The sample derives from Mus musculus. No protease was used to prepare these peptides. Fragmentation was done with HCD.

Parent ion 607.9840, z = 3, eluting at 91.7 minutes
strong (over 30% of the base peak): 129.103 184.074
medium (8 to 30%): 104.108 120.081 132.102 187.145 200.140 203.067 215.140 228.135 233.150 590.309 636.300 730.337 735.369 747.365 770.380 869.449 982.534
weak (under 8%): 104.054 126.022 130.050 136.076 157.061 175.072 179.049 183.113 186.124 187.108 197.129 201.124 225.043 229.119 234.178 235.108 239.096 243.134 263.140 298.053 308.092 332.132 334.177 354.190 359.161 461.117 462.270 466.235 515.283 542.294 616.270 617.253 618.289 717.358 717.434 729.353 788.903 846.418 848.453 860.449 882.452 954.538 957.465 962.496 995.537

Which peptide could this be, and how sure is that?
SDAKSFVLNLGKDSNNL
Confidence: 99%

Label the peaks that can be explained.
y1: 132.10
y7: 747.37
y8: 860.45
b2: 203.07
b6: 636.30
b7: 735.37
b8: 848.45
b9: 962.50
b15++: 788.90
y2-H2O: 228.14
y2-NH3: 229.12
y7-H2O: 729.35
y7-NH3: 730.34
y9-NH3: 957.47
b6-H2O: 618.29
b7-H2O: 717.36
a2: 175.07
internal-SFV: 334.18
internal-KSFV: 462.27
Imm-F: 120.08

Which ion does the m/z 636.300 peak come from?
m/z 636.300 is labelled b6, which refers to the first 6 residues (SDAKSF), charge 1+.

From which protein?
Galectin-1 (Lgals1, P16045), residues 26 to 42.